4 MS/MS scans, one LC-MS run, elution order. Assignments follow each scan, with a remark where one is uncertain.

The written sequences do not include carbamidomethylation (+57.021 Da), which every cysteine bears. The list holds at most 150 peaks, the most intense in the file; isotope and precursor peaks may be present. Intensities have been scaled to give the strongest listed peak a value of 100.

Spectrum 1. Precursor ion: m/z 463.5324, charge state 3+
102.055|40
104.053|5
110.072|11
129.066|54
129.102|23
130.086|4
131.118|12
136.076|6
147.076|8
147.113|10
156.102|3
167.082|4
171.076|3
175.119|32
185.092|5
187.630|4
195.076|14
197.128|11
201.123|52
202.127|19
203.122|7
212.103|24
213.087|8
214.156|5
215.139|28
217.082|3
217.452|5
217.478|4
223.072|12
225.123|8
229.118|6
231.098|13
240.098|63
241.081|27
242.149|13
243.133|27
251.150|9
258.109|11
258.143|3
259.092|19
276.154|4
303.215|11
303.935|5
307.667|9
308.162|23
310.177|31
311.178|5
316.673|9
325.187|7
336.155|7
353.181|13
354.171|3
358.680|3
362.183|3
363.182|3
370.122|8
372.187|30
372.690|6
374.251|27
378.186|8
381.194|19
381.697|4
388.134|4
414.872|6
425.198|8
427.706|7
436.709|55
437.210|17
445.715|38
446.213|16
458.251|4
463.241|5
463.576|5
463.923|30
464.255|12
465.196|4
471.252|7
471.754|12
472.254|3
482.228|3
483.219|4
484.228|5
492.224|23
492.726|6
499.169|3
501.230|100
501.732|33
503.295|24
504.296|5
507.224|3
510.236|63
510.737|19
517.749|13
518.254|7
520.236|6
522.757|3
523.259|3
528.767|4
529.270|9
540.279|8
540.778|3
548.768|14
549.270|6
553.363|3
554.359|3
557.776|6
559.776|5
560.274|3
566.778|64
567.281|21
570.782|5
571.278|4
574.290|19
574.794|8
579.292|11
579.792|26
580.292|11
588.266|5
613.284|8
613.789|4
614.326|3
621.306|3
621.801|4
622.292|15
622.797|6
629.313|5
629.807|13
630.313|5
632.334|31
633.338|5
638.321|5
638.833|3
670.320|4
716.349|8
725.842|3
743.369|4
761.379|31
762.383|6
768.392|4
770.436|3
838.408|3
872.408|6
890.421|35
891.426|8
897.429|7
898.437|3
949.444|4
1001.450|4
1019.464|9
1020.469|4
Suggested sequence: unknown

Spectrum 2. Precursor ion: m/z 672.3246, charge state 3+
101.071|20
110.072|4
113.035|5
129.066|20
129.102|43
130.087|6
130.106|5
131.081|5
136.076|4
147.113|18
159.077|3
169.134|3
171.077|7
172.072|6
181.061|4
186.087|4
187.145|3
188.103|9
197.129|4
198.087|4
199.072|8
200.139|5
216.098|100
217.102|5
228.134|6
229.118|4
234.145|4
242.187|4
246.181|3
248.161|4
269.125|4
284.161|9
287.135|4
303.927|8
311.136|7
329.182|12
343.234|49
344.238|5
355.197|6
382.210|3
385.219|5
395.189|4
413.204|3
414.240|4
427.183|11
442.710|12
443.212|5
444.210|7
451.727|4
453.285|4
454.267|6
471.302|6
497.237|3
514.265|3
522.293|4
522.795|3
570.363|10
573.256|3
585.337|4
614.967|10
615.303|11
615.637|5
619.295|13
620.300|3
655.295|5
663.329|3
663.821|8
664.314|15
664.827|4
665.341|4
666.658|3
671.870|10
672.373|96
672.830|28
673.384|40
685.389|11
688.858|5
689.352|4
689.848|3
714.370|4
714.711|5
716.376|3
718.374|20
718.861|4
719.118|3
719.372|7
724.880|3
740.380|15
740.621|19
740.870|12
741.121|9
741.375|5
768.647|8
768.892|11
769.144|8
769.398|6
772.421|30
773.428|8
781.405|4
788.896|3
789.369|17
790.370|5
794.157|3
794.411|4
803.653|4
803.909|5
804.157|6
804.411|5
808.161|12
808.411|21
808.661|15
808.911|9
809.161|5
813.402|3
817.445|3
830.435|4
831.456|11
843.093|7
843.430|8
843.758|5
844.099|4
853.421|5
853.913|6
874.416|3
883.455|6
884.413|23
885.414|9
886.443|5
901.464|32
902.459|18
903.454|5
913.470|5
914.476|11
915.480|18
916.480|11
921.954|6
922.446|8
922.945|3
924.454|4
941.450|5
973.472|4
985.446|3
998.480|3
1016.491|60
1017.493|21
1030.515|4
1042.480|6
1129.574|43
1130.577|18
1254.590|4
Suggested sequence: RGNSGFP[Oxidation]GLAGTP[Oxidation]GDQGPP[Oxidation]GK, doubtful, 30%; else RGNSGFP[Oxidation]GLAGTP[Oxidation]GDQGP[Oxidation]PGK, doubtful, 5%
The peaks do not settle the modification site.
Peak assignments, assuming the first:
  129.10 y1-H2O+
  884.41 y9+
  101.07 Imm-Q
  147.11 y1+
  789.37 b8+
  619.30 b6+
  442.71 y9++
  885.41 y9+ 13C
  1042.48 y11+
  130.09 y1-NH3+
  130.11 y1-H2O+ 13C
  443.21 y9++ 13C
  790.37 b8+ 13C
  973.47 b10+
  451.73 b9++
  1030.52 b11+
  414.24 y4+
  395.19 b8++
  620.30 b6+ 13C
  985.45 y10+

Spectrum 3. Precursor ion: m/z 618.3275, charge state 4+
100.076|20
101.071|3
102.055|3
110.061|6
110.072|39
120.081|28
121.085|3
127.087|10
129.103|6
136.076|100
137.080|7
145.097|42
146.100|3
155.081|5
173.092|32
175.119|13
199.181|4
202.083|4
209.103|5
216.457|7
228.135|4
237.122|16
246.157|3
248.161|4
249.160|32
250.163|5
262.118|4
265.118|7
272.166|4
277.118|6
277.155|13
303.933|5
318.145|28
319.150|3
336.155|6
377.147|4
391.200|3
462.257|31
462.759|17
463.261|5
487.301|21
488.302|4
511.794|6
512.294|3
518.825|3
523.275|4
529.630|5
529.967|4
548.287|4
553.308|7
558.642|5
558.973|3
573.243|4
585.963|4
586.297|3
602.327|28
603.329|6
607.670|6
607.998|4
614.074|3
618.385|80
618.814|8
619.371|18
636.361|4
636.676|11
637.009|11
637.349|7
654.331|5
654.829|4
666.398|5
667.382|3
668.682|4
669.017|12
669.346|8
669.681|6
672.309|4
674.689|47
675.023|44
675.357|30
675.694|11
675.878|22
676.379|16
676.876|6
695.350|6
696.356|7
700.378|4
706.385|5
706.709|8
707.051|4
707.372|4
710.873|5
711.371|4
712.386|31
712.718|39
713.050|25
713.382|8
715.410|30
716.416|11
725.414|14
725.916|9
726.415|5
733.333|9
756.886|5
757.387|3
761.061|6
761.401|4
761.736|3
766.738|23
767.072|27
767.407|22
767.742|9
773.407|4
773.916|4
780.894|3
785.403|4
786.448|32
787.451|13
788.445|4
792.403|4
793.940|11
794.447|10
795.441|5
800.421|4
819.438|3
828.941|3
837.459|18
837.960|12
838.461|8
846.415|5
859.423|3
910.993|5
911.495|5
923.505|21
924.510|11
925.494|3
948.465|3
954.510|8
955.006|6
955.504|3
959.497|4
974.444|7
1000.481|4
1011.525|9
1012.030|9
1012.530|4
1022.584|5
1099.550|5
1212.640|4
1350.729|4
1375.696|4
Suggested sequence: ATYLNSFSHVGTGIVHAIN[Deamidated]NVVR, confident, 98%
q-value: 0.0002
Peak assignments:
  136.08 Imm-Y
  674.69 y19+++
  675.02 y19+++ 13C
  145.10 a2+
  712.72 y20+++ 13C
  110.07 Imm-H
  173.09 b2+
  786.45 y7+
  249.16 YL-CO internal
  462.26 y8++
  712.39 y20+++
  675.36 y19+++ 13C2
  715.41 y6+
  120.08 Imm-F
  602.33 y5+
  318.15 b3-H2O+
  767.07 y21+++ 13C
  713.05 y20+++ 13C2
  766.74 y21+++
  767.41 y21+++ 13C2
  675.88 y13++
  487.30 y4+
  923.51 y8+
  837.46 y16++
  462.76 y8++ 13C
  676.38 y13++ 13C
  237.12 TY-CO internal
  725.41 y14++
  277.16 YL internal
  787.45 y7+ 13C
  175.12 y1+
  837.96 y16++ 13C
  637.01 y18+++ 13C
  716.42 y6+ 13C
  636.68 y18+++
  924.51 y8+ 13C
  675.69 y19+++ 13C3
  793.94 y15++
  794.45 y15++ 13C
  767.74 y21+++ 13C3
  1012.03 y19++ 13C
  1011.53 y19++
  725.92 y14++ 13C
  713.38 y20+++ 13C3
  954.51 y18++
  838.46 y16++ 13C2
  637.35 y18+++ 13C2
  265.12 TY internal
  137.08 Imm-Y 13C
  676.88 y13++ 13C2
  336.16 b3+
  603.33 y5+ 13C
  511.79 y9++
  955.01 y18++ 13C
  607.67 y17+++
  911.50 y17++ 13C
  726.42 y14++ 13C2
  910.99 y17++
  558.64 y16+++
  529.63 y15+++
  1022.58 y9+
  155.08 b2-H2O+
  463.26 y8++ 13C2
  250.16 YL-CO internal 13C
  209.10 HA internal
  529.97 y15+++ 13C
  1012.53 y19++ 13C2
  800.42 y22+++
  585.96 b17+++
  202.08 NS internal
  488.30 y4+ 13C
  228.14 LN internal
  512.29 y9++ 13C
  319.15 b3-H2O+ 13C
  558.97 y16+++ 13C
  146.10 a2+ 13C
  955.50 y18++ 13C2
  586.30 b17+++ 13C
  828.94 y16-NH3++
  614.07 parent-NH3++++
  121.09 Imm-F 13C
  391.20 YLN internal

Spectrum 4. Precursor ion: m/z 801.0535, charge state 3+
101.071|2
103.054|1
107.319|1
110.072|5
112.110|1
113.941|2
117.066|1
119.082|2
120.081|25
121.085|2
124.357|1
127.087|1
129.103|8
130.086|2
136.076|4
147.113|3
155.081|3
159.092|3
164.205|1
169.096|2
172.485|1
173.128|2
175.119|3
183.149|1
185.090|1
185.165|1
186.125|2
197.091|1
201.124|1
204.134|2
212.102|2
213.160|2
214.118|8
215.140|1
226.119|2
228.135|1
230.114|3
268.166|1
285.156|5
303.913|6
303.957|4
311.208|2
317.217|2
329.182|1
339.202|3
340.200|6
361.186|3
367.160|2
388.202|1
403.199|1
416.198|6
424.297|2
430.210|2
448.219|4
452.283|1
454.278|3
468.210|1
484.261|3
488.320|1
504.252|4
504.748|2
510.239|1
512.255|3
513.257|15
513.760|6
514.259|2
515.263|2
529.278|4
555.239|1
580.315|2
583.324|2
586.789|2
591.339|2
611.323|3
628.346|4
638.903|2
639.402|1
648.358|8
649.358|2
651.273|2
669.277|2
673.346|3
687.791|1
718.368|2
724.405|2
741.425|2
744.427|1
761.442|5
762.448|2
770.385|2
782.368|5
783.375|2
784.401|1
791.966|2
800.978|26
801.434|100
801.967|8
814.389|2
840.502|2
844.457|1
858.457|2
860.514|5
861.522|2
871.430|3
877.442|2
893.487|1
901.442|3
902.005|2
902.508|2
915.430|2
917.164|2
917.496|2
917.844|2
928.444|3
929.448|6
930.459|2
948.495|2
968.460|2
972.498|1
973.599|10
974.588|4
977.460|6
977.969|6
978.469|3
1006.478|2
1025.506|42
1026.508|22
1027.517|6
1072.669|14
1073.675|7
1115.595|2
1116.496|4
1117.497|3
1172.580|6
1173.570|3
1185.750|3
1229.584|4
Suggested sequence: VNFSPPGDTSNLFPGTW[Trp->Kynurenin]YLER, fairly confident, 90%
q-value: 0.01
Peak assignments:
  1025.51 y8+
  120.08 Imm-F
  1026.51 y8+ 13C
  513.26 y8++
  214.12 b2+
  977.46 y17++
  513.76 y8++ 13C
  1027.52 y8+ 13C2
  977.97 y17++ 13C
  1172.58 y9+
  504.25 y8-H2O++
  1116.50 b11+
  136.08 Imm-Y
  448.22 b4+
  1229.58 b12+
  361.19 b3+
  978.47 y17++ 13C2
  928.44 y7+
  159.09 Imm-W
  175.12 y1+
  1117.50 b11+ 13C
  871.43 y6+
  155.08 PG internal
  121.09 Imm-F 13C
  430.21 b4-H2O+
  770.39 y5+
  367.16 PPGD internal
  580.32 y4+
  514.26 y8++ 13C2
  586.79 y9++
  968.46 y17-H2O++
  186.13 a2+
  915.43 b9+
  468.21 PPGDT internal
  127.09 PG-CO internal
  555.24 PPGDTS internal
  228.14 NL internal
  185.09 SP internal
  197.09 b2-NH3+
  403.20 FPGT internal

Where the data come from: The sample was prepared from Mus musculus. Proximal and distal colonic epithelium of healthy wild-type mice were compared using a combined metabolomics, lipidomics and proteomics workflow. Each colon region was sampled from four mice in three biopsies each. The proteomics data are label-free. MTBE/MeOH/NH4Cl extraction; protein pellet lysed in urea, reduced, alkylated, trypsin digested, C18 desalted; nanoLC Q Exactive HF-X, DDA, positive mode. Protease for the digest: trypsin. Instrument = Q Exactive HF-X; fragmentation = HCD.